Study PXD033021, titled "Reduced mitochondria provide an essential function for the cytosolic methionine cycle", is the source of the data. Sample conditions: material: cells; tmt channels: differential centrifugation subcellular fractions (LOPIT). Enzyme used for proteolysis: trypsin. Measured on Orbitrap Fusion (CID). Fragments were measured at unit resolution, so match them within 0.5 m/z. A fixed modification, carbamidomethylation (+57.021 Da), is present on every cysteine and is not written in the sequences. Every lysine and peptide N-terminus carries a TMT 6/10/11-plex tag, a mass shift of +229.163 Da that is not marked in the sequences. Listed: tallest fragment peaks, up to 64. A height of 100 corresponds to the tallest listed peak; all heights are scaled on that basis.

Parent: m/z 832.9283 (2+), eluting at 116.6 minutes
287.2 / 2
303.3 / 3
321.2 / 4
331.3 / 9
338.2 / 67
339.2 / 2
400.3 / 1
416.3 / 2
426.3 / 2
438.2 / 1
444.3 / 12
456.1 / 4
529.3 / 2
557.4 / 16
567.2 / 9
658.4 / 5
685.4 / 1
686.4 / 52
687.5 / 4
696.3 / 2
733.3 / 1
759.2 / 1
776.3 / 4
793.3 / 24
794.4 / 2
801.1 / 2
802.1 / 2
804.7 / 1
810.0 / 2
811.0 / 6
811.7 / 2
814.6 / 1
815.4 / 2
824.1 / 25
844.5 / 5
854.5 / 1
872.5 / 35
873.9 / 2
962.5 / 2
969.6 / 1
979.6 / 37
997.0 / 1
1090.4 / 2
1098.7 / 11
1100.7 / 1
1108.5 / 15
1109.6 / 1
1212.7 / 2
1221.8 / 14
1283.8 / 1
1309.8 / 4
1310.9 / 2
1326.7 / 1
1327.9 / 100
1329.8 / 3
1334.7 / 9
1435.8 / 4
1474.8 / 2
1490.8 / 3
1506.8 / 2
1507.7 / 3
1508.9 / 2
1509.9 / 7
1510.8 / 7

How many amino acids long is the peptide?
11 amino acid residues.

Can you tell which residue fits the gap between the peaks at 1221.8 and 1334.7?
The spacing of 112.9 matches leucine or isoleucine (L/I), whose residue mass is 113.1.

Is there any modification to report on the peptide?
No, none.

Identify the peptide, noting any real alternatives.
* TLLEWPENDYR: firm

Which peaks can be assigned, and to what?
y2+ at 338.2; y4+ at 567.2; y6+ at 793.3; y7+ at 979.6; y8+ at 1108.5; y9+ at 1221.8; y10+ at 1334.7; b1+ at 331.3; b2+ at 444.3; b3+ at 557.4; b4+ at 686.4; b5+ at 872.5; b6+ at 969.6; b7+ at 1098.7; b8+ at 1212.7; b9+ at 1327.9; b10+ at 1490.8; y2-NH3+ at 321.2; y6-NH3+ at 776.3; y8-H2O+ at 1090.4; b2-H2O+ at 426.3; b9-H2O+ at 1309.8; a1+ at 303.3; a4+ at 658.4; a5+ at 844.5; p-H2O++ at 824.1; b4+ M+1 at 687.5; y6+ M+1 at 794.4; y8+ M+1 at 1109.6; b9-H2O+ M+1 at 1310.9